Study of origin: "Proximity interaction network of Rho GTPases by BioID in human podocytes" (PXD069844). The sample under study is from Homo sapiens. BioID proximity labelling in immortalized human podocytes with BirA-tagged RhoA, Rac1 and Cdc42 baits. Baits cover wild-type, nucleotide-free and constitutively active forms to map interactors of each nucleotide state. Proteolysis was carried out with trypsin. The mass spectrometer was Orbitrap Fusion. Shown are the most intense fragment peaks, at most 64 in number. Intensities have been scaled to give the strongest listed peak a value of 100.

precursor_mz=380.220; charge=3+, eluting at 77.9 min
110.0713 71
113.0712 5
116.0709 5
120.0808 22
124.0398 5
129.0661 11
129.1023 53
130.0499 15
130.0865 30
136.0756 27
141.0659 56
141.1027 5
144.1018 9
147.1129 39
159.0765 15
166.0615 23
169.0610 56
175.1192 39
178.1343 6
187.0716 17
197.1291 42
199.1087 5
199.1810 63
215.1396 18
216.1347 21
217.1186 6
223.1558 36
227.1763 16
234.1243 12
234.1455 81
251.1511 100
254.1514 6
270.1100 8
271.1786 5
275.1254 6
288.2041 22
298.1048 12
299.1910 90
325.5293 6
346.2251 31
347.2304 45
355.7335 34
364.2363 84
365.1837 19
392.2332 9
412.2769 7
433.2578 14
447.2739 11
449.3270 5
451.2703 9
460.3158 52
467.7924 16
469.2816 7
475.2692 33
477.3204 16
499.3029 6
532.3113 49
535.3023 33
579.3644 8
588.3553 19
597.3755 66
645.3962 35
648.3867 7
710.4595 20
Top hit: EGEIIHLISK
Probability correct: 99%
Modifications: none
Calculated mass: 1137.6394 Da
Backbone bonds with an ion: 8 of 9
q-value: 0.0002
Source protein: CD2-associated protein (CD2AP, Q9Y5K6)
Labelled peaks: 251.1511: IH internal, 299.1910: y5^2, 364.2363: IIH internal, 234.1455: y2, 110.0713: Imm-H, 597.3755: y5, 199.1810: II-CO internal, 169.0610: b2-H2O, 129.1023: y1-H2O, 460.3158: y4, 347.2304: y3, 147.1129: y1, 223.1558: IH-CO internal, 355.7335: y6^2, 130.0865: y1-NH3, 216.1347: y2-H2O, 710.4595: y6, 187.0716: b2, 477.3204: IIHL internal, 227.1763: II internal, 467.7924: y8-H2O^2, 159.0765: a2, 298.1048: b3-H2O, 451.2703: HLIS internal, 579.3644: y5-H2O, 412.2769: y7^2, 217.1186: y2-NH3